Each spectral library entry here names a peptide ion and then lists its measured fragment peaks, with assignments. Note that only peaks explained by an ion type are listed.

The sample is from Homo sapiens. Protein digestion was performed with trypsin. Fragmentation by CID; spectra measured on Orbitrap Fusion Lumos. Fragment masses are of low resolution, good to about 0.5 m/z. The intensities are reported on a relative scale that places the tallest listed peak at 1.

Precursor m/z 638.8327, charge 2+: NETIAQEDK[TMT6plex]
(226.0 0.066) [b2-H2O]
(244.1 0.169) [b2]
(327.1 0.356) [b3-H2O]
(345.0 0.101) [b3]
(376.4 0.125) [y1]
(440.1 0.362) [b4-H2O]
(441.1 0.101) [b4-H2O isotope]
(458.2 0.110) [b4]
(491.2 0.379) [y2]
(511.2 0.096) [b5-H2O]
(517.2 0.175) [y7²⁺]
(529.2 0.147) [b5]
(620.4 0.559) [y3]
(629.9 0.235) [parent-H2O²⁺]
(657.3 0.072) [b6]
(748.4 0.355) [y4]
(768.3 0.093) [b7-H2O]
(786.2 0.135) [b7]
(819.4 1.000) [y5]
(820.4 0.234) [y5 isotope]
(901.3 0.106) [b8]
(932.6 0.257) [y6]
(933.6 0.068) [y6 isotope]
(1033.6 0.206) [y7]
(1034.5 0.051) [y7 isotope]
P(correct): 0.99

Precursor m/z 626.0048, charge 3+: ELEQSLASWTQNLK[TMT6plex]
(366.4 0.063) [y4²⁺]
(376.3 1.000) [y1]
(416.7 0.298) [y5²⁺]
(489.3 0.249) [y2]
(553.3 0.814) [y7²⁺]
(573.4 0.081) [b10²⁺]
(588.9 0.676) [y8²⁺]
(603.4 0.286) [y3]
(604.3 0.070) [y3 isotope]
(645.4 0.094) [y9²⁺]
(688.9 0.160) [y10²⁺]
(694.2 0.150) [b12²⁺]
(700.4 0.231) [b6]
(714.4 0.078) [y4-NH3]
(731.5 0.085) [y4]
(741.9 0.156) [b13-H2O²⁺]
(751.0 0.609) [b13²⁺]
(753.3 0.146) [y11²⁺ or b7-H2O]
(771.4 0.417) [b7]
(772.5 0.116) [b7 isotope]
(858.4 0.063) [b8]
(1026.6 0.066) [b9-H2O]
(1044.6 0.091) [b9]
P(correct): 0.99

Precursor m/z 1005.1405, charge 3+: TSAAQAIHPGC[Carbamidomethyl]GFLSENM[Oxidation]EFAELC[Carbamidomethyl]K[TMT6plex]
(376.3 0.277) [y1]
(536.3 1.000) [y2]
(537.3 0.303) [y2 isotope]
(649.4 0.913) [y3]
(650.4 0.372) [y3 isotope]
(778.4 0.868) [y4]
(779.4 0.357) [y4 isotope]
(780.3 0.360) [b8]
(802.1 0.272) [y11²⁺]
(849.5 0.951) [y5]
(850.4 0.380) [y5 isotope]
(858.7 0.133) [y12²⁺]
(936.1 0.148) [b18-H2O²⁺]
(945.1 0.328) [b18²⁺]
(996.6 0.198) [y6]
(1083.3 0.399) [b20²⁺]
(1117.9 0.726) [y17²⁺]
(1118.7 0.734) [b21²⁺]
(1125.6 0.302) [y7]
(1126.6 0.209) [y7 isotope]
(1183.4 0.699) [b22²⁺]
(1186.4 0.644) [y18²⁺]
(1239.9 0.604) [b23²⁺]
(1242.9 0.231) [y19²⁺]
(1272.7 0.119) [y8]
(1278.4 0.332) [y20²⁺]
(1319.9 0.211) [b24²⁺]
(1411.7 0.256) [b14]
P(correct): 0.99